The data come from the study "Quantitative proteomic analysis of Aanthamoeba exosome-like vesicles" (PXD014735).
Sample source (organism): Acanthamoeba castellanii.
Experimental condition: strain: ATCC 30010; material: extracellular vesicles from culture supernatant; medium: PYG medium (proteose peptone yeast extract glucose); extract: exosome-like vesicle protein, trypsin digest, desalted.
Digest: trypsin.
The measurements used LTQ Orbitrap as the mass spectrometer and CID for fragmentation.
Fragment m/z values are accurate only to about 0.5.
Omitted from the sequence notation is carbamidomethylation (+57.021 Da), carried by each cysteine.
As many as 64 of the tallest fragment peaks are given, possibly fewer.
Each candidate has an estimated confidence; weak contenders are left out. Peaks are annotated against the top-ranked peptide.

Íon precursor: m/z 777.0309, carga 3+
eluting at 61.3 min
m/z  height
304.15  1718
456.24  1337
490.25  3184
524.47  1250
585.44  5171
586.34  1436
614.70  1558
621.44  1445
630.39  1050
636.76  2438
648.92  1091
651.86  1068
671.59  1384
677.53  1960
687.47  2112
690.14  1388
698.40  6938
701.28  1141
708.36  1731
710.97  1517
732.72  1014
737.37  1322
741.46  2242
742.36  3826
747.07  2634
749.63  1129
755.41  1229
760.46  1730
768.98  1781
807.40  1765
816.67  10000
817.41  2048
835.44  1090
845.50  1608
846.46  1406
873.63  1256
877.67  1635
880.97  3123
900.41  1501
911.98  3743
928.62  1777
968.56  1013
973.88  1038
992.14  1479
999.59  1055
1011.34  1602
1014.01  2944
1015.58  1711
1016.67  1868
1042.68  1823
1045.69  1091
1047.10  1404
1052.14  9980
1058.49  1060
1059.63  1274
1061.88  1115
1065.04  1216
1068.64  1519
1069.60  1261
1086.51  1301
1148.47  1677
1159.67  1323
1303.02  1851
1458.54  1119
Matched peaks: 304.15 (y2) | 490.25 (y3) | 585.44 (b5) | 586.34 (b5 isotope) | 648.92 (b14-H2O²⁺) | 698.40 (b6) | 737.37 (y13²⁺ or b7-H2O) | 755.41 (b7) | 816.67 (y15²⁺) | 900.41 (y6) | 1058.49 (b10) | 1086.51 (y8)
Plausible peptides:
- INPFLLGTMAGGAADCSYWER (confidence 99%)
Modifications: only the fixed ones
Elemental formula: C103H153N27O31S2
Calculated monoisotopic mass: 2328.0667 Da
Matched intensity: 28%
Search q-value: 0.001
Species: Acanthamoeba castellanii
Precursor neutral mass: 2328.071 Da